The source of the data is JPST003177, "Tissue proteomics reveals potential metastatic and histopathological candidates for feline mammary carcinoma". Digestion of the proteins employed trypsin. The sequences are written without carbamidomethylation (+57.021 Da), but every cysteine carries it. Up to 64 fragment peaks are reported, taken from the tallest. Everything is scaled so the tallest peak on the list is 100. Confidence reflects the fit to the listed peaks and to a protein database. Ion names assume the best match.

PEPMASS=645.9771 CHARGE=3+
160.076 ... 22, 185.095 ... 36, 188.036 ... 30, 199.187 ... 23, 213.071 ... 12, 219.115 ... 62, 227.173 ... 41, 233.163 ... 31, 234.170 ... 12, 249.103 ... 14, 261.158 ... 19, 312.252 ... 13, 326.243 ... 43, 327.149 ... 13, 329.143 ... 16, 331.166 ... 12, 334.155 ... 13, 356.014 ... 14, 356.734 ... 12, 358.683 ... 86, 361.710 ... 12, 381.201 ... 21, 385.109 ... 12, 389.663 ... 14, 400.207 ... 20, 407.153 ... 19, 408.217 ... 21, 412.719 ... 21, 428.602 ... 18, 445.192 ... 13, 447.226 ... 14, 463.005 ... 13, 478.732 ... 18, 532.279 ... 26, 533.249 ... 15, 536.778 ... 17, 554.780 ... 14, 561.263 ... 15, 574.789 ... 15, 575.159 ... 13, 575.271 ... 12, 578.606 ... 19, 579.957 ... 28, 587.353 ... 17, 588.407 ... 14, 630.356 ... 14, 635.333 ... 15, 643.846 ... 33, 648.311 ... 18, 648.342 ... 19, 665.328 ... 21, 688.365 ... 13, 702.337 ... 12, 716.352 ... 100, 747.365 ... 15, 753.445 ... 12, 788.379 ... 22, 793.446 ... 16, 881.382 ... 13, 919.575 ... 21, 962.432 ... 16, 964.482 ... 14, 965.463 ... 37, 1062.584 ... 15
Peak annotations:
| m/z | ion |
|---|---|
| 716.352 | y6 |
| 358.683 | y6^2 |
| 408.217 | y7^2 |
| 574.789 | y10^2 |
| 261.158 | b2 |
| 788.379 | b7 |
| 233.163 | a2 |
| 445.192 | internal EEVS |
| 447.226 | internal ISVM(ox) |
Best candidate: LFDSDPISVM(ox)VPEEVSR
Assignment confidence: moderate, 80%